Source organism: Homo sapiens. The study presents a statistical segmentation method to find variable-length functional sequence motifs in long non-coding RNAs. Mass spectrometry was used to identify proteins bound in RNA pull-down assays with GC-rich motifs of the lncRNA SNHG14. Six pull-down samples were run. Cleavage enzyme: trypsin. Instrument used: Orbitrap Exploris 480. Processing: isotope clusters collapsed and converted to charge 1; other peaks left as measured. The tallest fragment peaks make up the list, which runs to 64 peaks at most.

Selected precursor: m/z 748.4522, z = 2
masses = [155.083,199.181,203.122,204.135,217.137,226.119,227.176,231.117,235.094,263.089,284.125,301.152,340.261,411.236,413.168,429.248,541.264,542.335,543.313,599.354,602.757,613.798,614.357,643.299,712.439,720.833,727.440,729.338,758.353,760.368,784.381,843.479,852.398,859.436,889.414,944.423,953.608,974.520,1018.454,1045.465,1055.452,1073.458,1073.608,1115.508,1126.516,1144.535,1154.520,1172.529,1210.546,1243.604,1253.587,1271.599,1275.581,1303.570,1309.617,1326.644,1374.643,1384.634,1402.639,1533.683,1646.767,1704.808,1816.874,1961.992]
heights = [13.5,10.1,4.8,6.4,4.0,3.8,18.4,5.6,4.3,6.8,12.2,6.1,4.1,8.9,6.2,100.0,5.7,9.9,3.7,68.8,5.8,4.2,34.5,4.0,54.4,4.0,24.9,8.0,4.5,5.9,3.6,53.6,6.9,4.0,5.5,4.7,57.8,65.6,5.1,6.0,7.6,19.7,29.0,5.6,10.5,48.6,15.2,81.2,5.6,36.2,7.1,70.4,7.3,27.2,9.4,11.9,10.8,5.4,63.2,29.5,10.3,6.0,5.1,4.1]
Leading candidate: no confident match
Precursor neutral mass: 1494.890 Da